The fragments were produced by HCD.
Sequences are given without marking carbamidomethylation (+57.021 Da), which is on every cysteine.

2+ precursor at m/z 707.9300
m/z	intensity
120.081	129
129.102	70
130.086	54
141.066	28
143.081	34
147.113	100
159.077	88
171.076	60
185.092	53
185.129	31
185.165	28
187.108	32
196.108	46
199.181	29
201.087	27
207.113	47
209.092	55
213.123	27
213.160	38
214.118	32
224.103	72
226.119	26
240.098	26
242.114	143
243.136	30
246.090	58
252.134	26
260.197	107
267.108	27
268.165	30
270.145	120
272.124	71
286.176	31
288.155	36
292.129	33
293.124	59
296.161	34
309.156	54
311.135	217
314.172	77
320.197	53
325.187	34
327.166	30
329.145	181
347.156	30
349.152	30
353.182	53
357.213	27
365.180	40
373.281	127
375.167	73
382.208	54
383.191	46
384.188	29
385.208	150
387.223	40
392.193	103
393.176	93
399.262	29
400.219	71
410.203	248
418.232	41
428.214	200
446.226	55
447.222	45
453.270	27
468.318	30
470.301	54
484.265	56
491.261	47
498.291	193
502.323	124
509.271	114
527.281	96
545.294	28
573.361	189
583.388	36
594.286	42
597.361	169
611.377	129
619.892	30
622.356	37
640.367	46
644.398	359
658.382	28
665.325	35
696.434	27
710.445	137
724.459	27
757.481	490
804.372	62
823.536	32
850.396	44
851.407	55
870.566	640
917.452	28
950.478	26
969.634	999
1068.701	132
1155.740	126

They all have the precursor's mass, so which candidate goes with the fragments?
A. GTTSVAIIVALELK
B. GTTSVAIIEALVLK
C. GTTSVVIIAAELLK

C
b and y ion matches: 10 for A, 8 for B and 16 for C.

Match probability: 0.99
Ion assignments: 147.113 = y1, 260.197 = y2, 373.281 = y3, 502.323 = y4, 573.361 = y5, 644.398 = y6, 757.481 = y7, 870.566 = y8, 969.634 = y9, 1068.701 = y10, 1155.740 = y11, 159.077 = b2, 347.156 = b4, 446.226 = b5, 545.294 = b6, 658.382 = b7, 129.102 = y1-H2O, 130.086 = y1-NH3, 619.892 = y12-H2O²⁺, 141.066 = b2-H2O, 242.114 = b3-H2O, 329.145 = b4-H2O, 428.214 = b5-H2O, 527.281 = b6-H2O, 640.367 = b7-H2O, 418.232 = a5, 143.081 = internal-AA, 185.129 = internal-IA, 185.165 = internal-VI-CO, 187.108 = internal-SV, 201.087 = internal-AE, 213.160 = internal-VI, 243.136 = internal-EL, 268.165 = internal-SVV-H2O, 270.145 = internal-TSV-H2O, 272.124 = internal-AAE, 286.176 = internal-SVV, 288.155 = internal-TSV, 296.161 = internal-AEL-H2O, 314.172 = internal-AEL, 385.208 = internal-IAAE, 387.223 = internal-TSVV, 399.262 = internal-SVVI